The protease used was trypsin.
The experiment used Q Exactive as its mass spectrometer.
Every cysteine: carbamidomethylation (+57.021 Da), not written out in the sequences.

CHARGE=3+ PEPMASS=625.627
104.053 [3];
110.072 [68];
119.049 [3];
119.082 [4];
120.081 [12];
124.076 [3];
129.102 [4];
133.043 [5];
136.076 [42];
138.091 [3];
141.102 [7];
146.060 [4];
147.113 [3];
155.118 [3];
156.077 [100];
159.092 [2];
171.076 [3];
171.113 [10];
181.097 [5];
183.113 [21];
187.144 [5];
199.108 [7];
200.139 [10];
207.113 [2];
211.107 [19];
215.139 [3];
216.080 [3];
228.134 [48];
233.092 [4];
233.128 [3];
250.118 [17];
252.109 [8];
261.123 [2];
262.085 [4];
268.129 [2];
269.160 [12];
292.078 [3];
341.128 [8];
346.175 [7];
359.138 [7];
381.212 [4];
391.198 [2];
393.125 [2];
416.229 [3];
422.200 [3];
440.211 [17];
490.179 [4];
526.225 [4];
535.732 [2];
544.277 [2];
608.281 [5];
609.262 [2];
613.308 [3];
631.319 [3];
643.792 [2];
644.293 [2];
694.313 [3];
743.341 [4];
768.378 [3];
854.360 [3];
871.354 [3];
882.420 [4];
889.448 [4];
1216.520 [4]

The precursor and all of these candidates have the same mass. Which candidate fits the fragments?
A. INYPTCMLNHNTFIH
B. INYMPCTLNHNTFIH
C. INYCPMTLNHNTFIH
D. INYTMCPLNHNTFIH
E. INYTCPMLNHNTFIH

A
Matched b and y fragment ions: 10 for A, 8 for B, 8 for C, 8 for D and 8 for E.

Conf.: firm, 99%
Interpreted peaks: y1+ 156.08 | imm. H 110.07 | b2+ 228.13 | imm. Y 136.08 | b2-NH3+ 211.11 | y2+ 269.16 | imm. F 120.08 | internal-PT-CO 171.11 | a2+ 200.14 | internal-NH 252.11 | internal-PTC-H2O 341.13 | internal-PTC 359.14 | internal-PT 199.11 | imm. C(cam) 133.04 | internal-PT-H2O 181.10 | internal-TC 262.09 | internal-PTCM 490.18 | y7+ 882.42 | y5+ 631.32 | internal-CM 292.08 | y5-H2O+ 613.31 | y3+ 416.23 | y6+ 768.38 | imm. M 104.05 | internal-YP-CO 233.13 | y11++ 694.31 | y10++ 13C 644.29 | internal-YP 261.12 | y10++ 643.79 | b3+ 391.20 | internal-TCM 393.13